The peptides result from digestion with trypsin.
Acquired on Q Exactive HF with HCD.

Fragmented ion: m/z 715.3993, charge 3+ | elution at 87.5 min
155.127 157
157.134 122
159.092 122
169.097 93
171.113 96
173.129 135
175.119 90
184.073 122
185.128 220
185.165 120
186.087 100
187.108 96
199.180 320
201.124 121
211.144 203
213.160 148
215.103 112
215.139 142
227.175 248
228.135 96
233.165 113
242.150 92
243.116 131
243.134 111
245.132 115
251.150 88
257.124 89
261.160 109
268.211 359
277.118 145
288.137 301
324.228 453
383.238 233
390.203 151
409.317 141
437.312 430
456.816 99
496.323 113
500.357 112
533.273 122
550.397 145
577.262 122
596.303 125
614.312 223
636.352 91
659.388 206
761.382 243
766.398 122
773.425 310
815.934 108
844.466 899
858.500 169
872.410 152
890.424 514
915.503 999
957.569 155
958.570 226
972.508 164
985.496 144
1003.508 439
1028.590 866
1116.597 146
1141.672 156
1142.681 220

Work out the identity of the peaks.
155.13 y1+, 157.13 internal LA-CO, 185.13 internal LA, 186.09 internal QG, 187.11 a2+, 199.18 internal LI-CO, 215.10 b2+, 215.14 internal TL, 227.18 internal LI, 233.17 internal LF-CO, 243.13 internal EL, 257.12 internal AAN, 261.16 internal LF, 268.21 y2+, 277.12 internal FE, 383.24 y3+, 390.20 internal LFE, 496.32 y4+, 596.30 b6-H2O+, 614.31 b6+, 659.39 y5+, 761.38 b7+, 773.43 y6+, 844.47 y7+, 872.41 b8-H2O+, 890.42 b8+, 915.50 y8+, 985.50 b9-H2O+, 1003.51 b9+, 1028.59 y9+, 1116.60 b10+, 1141.67 y10+, 1142.68 y10+ iso1

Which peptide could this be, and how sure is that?
VDQGTLFELILAANYLDIK(+8)
Probability: 99%

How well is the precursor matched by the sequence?
Theory gives m/z 715.3958; the error is then +4.9 ppm.